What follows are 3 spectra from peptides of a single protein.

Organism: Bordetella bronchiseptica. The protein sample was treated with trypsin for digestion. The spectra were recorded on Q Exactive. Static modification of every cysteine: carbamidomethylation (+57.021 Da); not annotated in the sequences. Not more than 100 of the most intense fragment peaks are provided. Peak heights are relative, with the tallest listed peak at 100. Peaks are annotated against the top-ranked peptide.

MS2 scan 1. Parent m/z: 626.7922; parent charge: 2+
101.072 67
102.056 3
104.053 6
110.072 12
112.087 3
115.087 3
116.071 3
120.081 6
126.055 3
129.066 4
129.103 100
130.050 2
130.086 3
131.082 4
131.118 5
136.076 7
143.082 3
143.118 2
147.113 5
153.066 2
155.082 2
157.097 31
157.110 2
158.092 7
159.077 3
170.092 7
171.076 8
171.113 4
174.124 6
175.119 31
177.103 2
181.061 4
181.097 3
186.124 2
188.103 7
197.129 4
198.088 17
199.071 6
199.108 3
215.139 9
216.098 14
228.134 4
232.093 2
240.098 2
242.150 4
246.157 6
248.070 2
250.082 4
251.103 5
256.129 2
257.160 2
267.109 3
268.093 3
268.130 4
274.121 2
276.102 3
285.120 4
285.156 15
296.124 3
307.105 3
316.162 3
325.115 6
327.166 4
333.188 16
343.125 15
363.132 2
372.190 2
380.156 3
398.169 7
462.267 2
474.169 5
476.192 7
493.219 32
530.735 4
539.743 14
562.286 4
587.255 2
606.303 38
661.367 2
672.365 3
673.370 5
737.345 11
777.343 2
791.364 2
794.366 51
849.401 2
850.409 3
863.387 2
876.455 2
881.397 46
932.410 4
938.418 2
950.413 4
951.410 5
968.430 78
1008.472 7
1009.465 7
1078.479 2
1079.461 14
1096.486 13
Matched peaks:
ion	m/z
y1	175.119
y2	246.157
y3	333.188
y4	493.219
y5	606.303
y6	737.345
y7	794.366
y8	881.397
y9	968.430
y10	1096.486
b2	157.097
b3	285.156
b4	372.190
y1-H2O	157.110
y1-NH3	158.092
y3-NH3	316.162
y4-NH3	476.192
y7-NH3	777.343
y8-H2O	863.387
y9-H2O	950.413
y9-NH3	951.410
y10-NH3	1079.461
y10-H2O 2+	539.743
b3-NH3	268.130
a2	129.103
a3	257.160
int(SA-CO)	131.082
int(SA)	159.077
int(QS-CO)	188.103
int(QS-H2O)	198.088
int(QS)	216.098
int(VQ)	228.134
int(SSG)	232.093
int(CS)	248.070
int(LC)	274.121
int(SGM)	276.102
int(SSGM)	363.132
immonium Q	101.072
immonium M	104.053
immonium R-NH3	112.087
Peptide matches:
1. GVQSSGMLCSAR (0.99)

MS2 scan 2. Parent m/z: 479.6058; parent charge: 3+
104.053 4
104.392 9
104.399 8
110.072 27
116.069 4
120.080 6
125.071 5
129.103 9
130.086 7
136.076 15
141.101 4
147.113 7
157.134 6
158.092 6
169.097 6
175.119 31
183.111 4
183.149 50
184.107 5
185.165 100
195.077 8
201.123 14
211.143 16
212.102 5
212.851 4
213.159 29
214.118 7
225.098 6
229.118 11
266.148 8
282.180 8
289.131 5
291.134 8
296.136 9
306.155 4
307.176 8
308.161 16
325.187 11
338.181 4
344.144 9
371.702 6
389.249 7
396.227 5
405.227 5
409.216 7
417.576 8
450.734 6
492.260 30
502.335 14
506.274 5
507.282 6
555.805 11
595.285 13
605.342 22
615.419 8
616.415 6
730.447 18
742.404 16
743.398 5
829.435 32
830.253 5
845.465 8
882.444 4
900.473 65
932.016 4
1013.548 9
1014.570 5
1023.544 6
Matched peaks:
ion	m/z
y1	175.119
y2	306.155
y3	405.227
y4	492.260
y5	605.342
y6	742.404
y6 2+	371.702
y7	829.435
y8	900.473
y8 2+	450.734
y9	1013.548
y9 2+	507.282
y10 2+	555.805
b2	213.159
y1-NH3	158.092
y2-NH3	289.131
b10-H2O	1014.570
a2	185.165
int(LS-H2O)	183.111
int(PI-CO)	183.149
int(NP-CO)	184.107
int(LS)	201.123
int(PI)	211.143
int(NP)	212.102
int(VN)	214.118
int(SH)	225.098
int(PIA)	282.180
int(ASH)	296.136
int(NPI)	325.187
int(SHL)	338.181
int(NPIA)	396.227
int(IASH)	409.216
int(PIASH)	506.274
immonium M	104.053
immonium H	110.072
Peptide matches:
1. LVNPIASHLSVMR (0.99)

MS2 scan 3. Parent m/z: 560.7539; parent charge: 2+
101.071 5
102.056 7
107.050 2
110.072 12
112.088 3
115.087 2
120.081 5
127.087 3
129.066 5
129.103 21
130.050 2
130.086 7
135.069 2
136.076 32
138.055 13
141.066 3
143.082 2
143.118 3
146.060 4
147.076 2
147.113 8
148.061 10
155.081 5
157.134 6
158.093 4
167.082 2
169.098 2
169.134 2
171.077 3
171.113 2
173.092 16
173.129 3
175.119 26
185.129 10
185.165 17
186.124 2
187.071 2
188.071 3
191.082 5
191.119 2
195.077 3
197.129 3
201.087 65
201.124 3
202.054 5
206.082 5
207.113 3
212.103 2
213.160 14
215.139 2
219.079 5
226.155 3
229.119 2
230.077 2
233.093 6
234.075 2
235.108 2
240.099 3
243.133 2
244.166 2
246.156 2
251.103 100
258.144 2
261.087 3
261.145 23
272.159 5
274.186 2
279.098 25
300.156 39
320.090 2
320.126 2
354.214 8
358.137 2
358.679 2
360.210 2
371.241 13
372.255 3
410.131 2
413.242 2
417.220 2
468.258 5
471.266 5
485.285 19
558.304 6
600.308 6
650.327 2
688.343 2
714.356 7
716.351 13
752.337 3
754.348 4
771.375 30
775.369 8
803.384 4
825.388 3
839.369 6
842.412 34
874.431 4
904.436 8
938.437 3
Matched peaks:
ion	m/z
y1	175.119
y2	274.186
y3	371.241
y4	485.285
y5	600.308
y6	714.356
y7	771.375
y8	842.412
b2	279.098
y1-NH3	158.093
y3-NH3	354.214
y4-NH3	468.258
y7-NH3	754.348
y8-NH3	825.388
b2-H2O	261.087
a2	251.103
int(AGND)	358.137
immonium R-NH3	112.088
immonium Y	136.076
Peptide matches:
1. DYAGNDNPVR (0.99)

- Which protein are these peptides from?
  Phenylalanine--tRNA ligase beta subunit (pheT, Q7WKR4).

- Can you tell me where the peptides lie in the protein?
  GVQSSGMLCSAR (112-123), DYAGNDNPVR (521-530), LVNPIASHLSVMR (531-543).

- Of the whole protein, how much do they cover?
  4%, that is 35 of 805 residues.